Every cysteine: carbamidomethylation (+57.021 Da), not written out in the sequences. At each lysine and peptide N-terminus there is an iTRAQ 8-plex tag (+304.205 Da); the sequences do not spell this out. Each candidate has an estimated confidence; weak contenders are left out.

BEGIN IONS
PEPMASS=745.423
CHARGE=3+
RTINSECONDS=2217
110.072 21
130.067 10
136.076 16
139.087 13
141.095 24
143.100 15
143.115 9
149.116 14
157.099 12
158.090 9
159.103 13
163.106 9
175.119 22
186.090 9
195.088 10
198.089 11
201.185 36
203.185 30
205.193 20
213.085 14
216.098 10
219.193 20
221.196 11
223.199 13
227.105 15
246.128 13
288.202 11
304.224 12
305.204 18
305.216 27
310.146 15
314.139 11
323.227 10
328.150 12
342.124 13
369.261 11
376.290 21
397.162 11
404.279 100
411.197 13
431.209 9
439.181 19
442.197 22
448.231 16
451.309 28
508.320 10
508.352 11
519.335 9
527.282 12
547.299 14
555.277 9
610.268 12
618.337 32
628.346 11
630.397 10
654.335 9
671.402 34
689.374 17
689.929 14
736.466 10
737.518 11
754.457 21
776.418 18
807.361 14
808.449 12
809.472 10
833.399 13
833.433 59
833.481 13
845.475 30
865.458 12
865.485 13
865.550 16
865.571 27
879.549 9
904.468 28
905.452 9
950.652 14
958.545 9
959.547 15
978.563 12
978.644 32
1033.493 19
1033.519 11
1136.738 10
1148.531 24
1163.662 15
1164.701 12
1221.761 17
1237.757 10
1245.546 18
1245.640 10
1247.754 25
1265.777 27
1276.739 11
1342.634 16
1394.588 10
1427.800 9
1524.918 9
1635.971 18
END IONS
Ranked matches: {"VPETNILGQIGHGYK": 0.99}
Intensity explained: 18%
Cleavages seen: 8 of 14
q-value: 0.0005
Species: Felis catus
Fragment ions: immonium H at 110.07, immonium Y at 136.08, a1 at 376.29, b1 at 404.28, y3 at 671.40, y4 at 808.45, b5 at 845.48, y5 at 865.49, b6 at 958.55, y6 at 978.56, y8 at 1163.66, y9 at 1276.74

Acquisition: Biological source: Felis catus. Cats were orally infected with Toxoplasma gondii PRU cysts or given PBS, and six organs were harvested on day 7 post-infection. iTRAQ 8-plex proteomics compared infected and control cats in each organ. The digest was prepared with trypsin. What were the spectra measured on? TripleTOF 5600.